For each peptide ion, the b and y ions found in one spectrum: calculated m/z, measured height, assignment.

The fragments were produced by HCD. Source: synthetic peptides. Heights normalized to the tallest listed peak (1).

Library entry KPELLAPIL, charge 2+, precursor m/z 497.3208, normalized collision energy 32
	132.102; 0.140 (y1)
	226.155; 0.010 (b2)
	245.186; 0.030 (y2)
	342.239; 0.130 (y3)
	375.231; 0.030 (b7²⁺)
	413.276; 0.020 (y4)
	468.282; 0.040 (b4)
	581.366; 0.080 (b5)
	652.403; 1.000 (b6)
	749.456; 0.050 (b7)
	862.540; 0.170 (b8)

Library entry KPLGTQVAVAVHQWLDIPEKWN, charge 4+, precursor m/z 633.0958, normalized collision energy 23
	133.061; 0.090 (y1)
	313.187; 0.030 (b6²⁺)
	337.169; 0.500 (y5²⁺)
	362.721; 0.040 (b7²⁺)
	393.711; 0.040 (y6²⁺)
	398.240; 0.090 (b8²⁺)
	447.235; 0.030 (y3)
	447.774; 0.050 (b9²⁺)
	483.293; 0.040 (b10²⁺)
	505.953; 0.030 (b14³⁺)
	532.827; 0.010 (b11²⁺)
	543.647; 0.020 (b15³⁺)
	581.990; 0.050 (b16³⁺)
	601.356; 0.020 (b12²⁺)
	625.367; 0.080 (b6)
	665.385; 0.070 (b13²⁺)
	673.330; 0.670 (y5)
	724.435; 0.050 (b7)
	758.425; 0.210 (b14²⁺)
	782.899; 0.030 (y12²⁺)
	786.414; 0.030 (y6)
	795.472; 0.050 (b8)
	799.774; 0.020 (b21³⁺)
	814.967; 0.080 (b15²⁺)
	818.418; 0.060 (y13²⁺)
	867.952; 0.110 (y14²⁺)
	872.481; 1.000 (b16²⁺)
	894.541; 0.020 (b9)
	901.441; 0.060 (y7)
	903.470; 0.070 (y15²⁺)
	929.023; 0.250 (b17²⁺)
	953.005; 0.030 (y16²⁺)

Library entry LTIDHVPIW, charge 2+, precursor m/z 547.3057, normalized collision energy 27
	205.097; 0.840 (y1)
	215.139; 0.120 (b2)
	318.181; 0.070 (y2)
	340.192; 0.030 (b6²⁺)
	388.719; 0.150 (b7²⁺)
	415.234; 0.130 (y3)
	445.261; 0.020 (b8²⁺)
	514.302; 0.020 (y4)
	580.309; 0.100 (b5)
	679.377; 0.690 (b6)
	766.388; 0.040 (y6)
	776.430; 0.170 (b7)
	879.472; 0.160 (y7)
	889.514; 1.000 (b8)
	980.520; 0.080 (y8)

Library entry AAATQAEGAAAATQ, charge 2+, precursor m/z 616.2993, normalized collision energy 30
	143.081; 0.140 (b2)
	147.076; 1.000 (y1)
	214.119; 0.170 (b3)
	248.124; 0.670 (y2)
	315.166; 0.130 (b4)
	319.161; 0.080 (y3)
	390.198; 0.040 (y4)
	443.225; 0.210 (b5)
	461.235; 0.040 (y5)
	514.262; 0.090 (b6)
	589.294; 0.040 (y7)
	643.305; 0.080 (b7)
	700.326; 0.130 (b8)
	718.337; 0.030 (y8)
	771.363; 0.260 (b9)
	842.400; 0.160 (b10)
	913.437; 0.130 (b11)
	984.474; 0.070 (b12)
	1085.522; 0.040 (b13)